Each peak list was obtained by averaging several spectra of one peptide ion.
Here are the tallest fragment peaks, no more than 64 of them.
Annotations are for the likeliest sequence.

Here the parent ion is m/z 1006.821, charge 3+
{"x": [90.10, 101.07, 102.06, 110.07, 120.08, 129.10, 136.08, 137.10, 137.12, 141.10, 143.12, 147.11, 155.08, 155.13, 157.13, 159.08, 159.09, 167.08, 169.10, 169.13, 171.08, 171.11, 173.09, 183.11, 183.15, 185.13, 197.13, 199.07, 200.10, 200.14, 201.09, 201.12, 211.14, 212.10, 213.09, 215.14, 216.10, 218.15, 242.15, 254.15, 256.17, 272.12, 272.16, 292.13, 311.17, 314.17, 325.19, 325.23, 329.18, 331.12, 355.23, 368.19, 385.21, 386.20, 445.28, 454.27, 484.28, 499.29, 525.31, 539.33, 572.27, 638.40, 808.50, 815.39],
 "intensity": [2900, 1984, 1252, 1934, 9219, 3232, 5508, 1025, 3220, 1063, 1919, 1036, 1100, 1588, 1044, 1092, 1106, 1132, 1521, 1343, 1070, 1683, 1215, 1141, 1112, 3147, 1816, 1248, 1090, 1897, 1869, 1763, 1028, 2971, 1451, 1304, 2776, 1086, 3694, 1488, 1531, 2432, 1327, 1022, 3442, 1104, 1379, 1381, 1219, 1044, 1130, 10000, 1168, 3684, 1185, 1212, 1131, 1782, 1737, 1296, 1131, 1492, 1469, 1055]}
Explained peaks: 102.06 [imm E], 136.08 [imm Y], 173.09 [y1-NH3], 272.16 [y2-NH3]
Peptide call: (carb)-MNTAVGDEGGYAPNLGSNAEALAVIAEAVK(carb)
Certainty: toss-up, 60%
Lower-ranked matches: other (toss-up, 40%)

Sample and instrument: The sample material stems from Escherichia coli. Ion dissociation was performed by HCD.